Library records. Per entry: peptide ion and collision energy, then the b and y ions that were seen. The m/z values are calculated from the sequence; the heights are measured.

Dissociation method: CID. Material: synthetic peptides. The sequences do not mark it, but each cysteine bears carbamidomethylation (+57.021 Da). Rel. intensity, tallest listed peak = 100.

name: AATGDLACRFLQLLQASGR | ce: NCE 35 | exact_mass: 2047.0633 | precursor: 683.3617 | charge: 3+
          m/z интенсивность     отнесение
      709.366           100         b13^2
      518.268            78            y5
      765.909            77         b14^2
      865.456            53         b16^2
      652.824            42         b12^2
      390.210            27            y4
      631.352            25            y6
      829.938            21         b15^2
      319.172            16            y3
      744.436            14            y7
      872.495            14            y8
      588.795            13         b11^2
      232.140             9            y2
      902.978             9         y16^2
      953.502             8         y17^2
      916.431             6            b9
      532.253             5         b10^2
      874.467             5         y15^2
      566.827             5         y10^2
      760.329             5            b8
      760.412             5         y13^2
     1176.583             4           b11
      937.483             4         b18^2
      724.893             4         y12^2
      493.293             4          y9^2
      644.878             3         y11^2
      529.262             2            b6
      600.299             2            b7
     1304.642             2           b12
      416.178             2            b5
      436.751             2          y8^2
      244.129             2            b3
      985.579             2            y9
      316.180             2          y6^2
      301.151             2            b4
     1132.647             1           y10
     1063.499             1           b10
      259.638             1          y5^2
      458.719             1          b9^2
     1530.810             1           b14
     1417.726             1           b13
     1288.748             1           y11

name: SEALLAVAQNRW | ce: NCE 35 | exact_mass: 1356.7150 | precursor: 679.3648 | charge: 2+
          m/z интенсивность     отнесение
      577.320           100         b11^2
      603.300            43            y4
      844.442            39            y7
      773.405            37            y6
      755.430            29            b8
      585.324            28            b6
      475.241            26            y3
     1153.632            17           b11
      514.287            17            b5
      957.526            14            y8
      883.488            13            b9
      684.393            12            b7
      571.327            10         y10^2
      401.203            10            b4
      288.119             9            b3
      674.337             9            y5
      361.198             6            y2
      997.531             4           b10
      217.082             3            b2
      205.097             3            y1
     1070.611             2            y9
     1141.648             1           y10
      479.267             1          y8^2
      535.809             1          y9^2
      635.849             1         y11^2
      387.206             1          y6^2
     1270.690             1           y11

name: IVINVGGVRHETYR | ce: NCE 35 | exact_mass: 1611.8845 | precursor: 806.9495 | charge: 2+
          m/z интенсивность     отнесение
     1174.669           100           b11
      705.331            96            y5
      439.230            74            y3
      908.568            53            b9
     1438.780            46           b13
      700.873            30         y12^2
      440.287            29            b4
     1045.626            27           b10
      587.838            26         b11^2
      644.331            19         y11^2
      568.273            18            y4
      539.355            14            b5
     1074.544            13            y9
     1017.522            12            y8
      638.362            12         b12^2
      750.408            11         y13^2
      338.182            10            y2
      523.317             9         b10^2
      537.776             9          y9^2
      752.466             9            b8
     1275.717             9           b12
      509.265             8          y8^2
      719.894             8         b13^2
      653.398             6            b7
      596.377             5            b6
      861.433             5            y6
     1287.655             5           y11
      326.244             5            b3
     1173.612             4           y10
      480.754             3          y7^2
      960.501             2            y7
     1400.739             1           y12
     1499.808             1           y13

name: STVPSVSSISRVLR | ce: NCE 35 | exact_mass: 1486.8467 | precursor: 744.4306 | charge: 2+
          m/z интенсивность     отнесение
      600.833           100         b12^2
      600.857           100         y11^2
     1313.742            35           b13
      650.391            27         y12^2
     1200.658            23           b12
     1200.706            23           y11
      700.915            20         y13^2
      630.405            11            y5
      917.553            10            y8
      387.271             7            y3
      571.309             6            b6
      657.375             6         b13^2
      288.155             6            b3
      288.203             6            y2
      552.330             6         y10^2
      508.814             5          y9^2
     1101.590             5           b11
      543.373             5            y4
      858.457             4            b9
      830.521             4            y7
      459.280             4          y8^2
     1016.621             4            y9
     1103.653             3           y10
      385.208             3            b4
      658.341             3            b7
      415.764             2          y7^2
      551.299             2         b11^2
      945.489             2           b10
      472.240             2            b5
     1299.774             1           y12
     1400.822             1           y13

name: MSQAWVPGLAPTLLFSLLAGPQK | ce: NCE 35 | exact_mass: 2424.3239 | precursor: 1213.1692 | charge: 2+
          m/z интенсивность     отнесение
     1723.015           100           y17
      703.323            23            b6
     1455.857            21           y14
     1384.820            18           y13
      970.482            16            b9
     1041.519             9           b10
     1822.084             7           y18
      911.545             5         y18^2
      862.011             4         y17^2
      604.255             4            b5
     1138.571             3           b11
     1073.635             3           y10
      813.483             2            y8
      813.485             2         y16^2
      960.551             2            y9
      613.367             2            y6
     1186.719             2           y11
      728.432             2         y14^2
      500.283             1            y5
     1926.056             1           b18
     1465.787             1           b14
      726.451             1            y7
     1997.093             1           b19
     1287.767             1           y12
     1568.941             1           y15
     1040.104             1         y20^2
     1147.649             1         y22^2
      692.914             1         y13^2
     1004.585             1         y19^2
     1625.963             1           y16
     1352.703             1           b13
      418.175             1            b4
      429.246             1            y4
     1104.133             1         y21^2
      857.397             1            b8
     1612.856             1           b15
     1812.972             1           b17
     1239.619             1           b12
      644.387             1         y12^2
      372.224             1            y3
     1699.888             1           b16
      800.376             1            b7

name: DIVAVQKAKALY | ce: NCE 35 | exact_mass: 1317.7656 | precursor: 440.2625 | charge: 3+
          m/z интенсивность     отнесение
      545.835           100         y10^2
      229.118             8            b2
      496.300             6          y9^2
      182.081             1            y1
      569.353             1         b11^2
      328.187             1            b3
      460.782             1          y8^2
      411.248             1          y7^2
      565.334             1            y5
      283.171             1          y5^2
      399.224             1            b4
      347.218             1          y6^2
      498.292             1            b5
      377.727             1          b7^2
      494.297             1            y4
      295.165             1            y2
      413.245             1          b8^2
      366.202             1            y3
      602.377             1         y11^2
      626.351             1            b6
      821.488             1            y7
      477.293             1          b9^2
      693.429             1            y6
      920.556             1            y8
      247.652             1          y4^2
      991.594             1            y9
      953.578             1            b9

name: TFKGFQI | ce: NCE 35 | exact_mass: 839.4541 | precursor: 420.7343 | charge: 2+
          m/z интенсивность     отнесение
      709.367           100            b6
      355.187            83          b6^2
      592.345            66            y5
      249.123            29            b2
      132.102            21            y1
      581.308            14            b5
      377.218            10            b3
      260.160             6            y2
      464.250             4            y4
      739.414             3            y6
      407.229             3            y3
      370.211             2          y6^2
      434.240             1            b4
      291.158             1          b5^2
      296.676             1          y5^2